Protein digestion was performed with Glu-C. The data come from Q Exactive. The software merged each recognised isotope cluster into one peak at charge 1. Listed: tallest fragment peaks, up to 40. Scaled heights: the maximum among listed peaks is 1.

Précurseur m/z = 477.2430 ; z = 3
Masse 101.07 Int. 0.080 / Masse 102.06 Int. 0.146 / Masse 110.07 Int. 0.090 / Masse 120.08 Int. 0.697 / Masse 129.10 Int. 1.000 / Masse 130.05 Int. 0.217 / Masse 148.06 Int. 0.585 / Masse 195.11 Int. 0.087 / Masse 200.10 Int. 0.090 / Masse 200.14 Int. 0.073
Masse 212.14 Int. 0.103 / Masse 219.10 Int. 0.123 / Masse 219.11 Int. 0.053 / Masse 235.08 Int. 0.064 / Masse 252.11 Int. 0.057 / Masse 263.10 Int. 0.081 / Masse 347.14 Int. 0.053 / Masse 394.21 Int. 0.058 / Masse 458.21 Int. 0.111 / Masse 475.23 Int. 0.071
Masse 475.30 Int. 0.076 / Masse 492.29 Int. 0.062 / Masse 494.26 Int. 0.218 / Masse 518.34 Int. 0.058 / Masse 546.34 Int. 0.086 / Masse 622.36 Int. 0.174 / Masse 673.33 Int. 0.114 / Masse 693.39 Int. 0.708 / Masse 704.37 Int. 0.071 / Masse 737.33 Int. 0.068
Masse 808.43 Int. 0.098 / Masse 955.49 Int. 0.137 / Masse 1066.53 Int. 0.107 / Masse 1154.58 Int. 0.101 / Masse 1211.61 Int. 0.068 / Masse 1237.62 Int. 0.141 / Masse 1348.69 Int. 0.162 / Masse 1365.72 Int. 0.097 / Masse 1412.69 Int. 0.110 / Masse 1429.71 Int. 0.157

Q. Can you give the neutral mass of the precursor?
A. Take the m/z, subtract 1.00728, multiply what remains by 3, and you get 1428.707 Da.

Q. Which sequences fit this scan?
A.
1. KM[+15.9949]AQFDAKKFAE - 0.99

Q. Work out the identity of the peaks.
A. 148.06 (y1 +E) | 219.10 (y2 +A) | 494.26 (y4 +KF) | 622.36 (y5 +K) | 693.39 (y6 +A) | 808.43 (y7 +D) | 955.49 (y8 +F) | 1154.58 (y10 +AQ) | 475.23 (b4) | 737.33 (b6 +FD) | 1211.61 (b10) | 130.05 (y1-H2O) | 1066.53 (y9-NH3) | 1237.62 (y11-CH4SO) | 212.14 (b2-CH4SO) | 458.21 (b4-NH3) | 673.33 (b6-CH4SO) | 1429.71 (precursor) | 200.10 (internal AQ) | 200.14 (internal AK) | 219.11 (internal FA) | 263.10 (internal FD) | 347.14 (internal M[+15.9949]AQ) | 475.30 (internal AKKF) | 101.07 (Q immonium) | 102.06 (E immonium) | 120.08 (F immonium)

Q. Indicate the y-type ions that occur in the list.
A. y1, y2, y4, y5, y6, y7, y8 and y10.

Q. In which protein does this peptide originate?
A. Elongation factor 1-gamma (EEF1G, P26641), residues 212 to 223.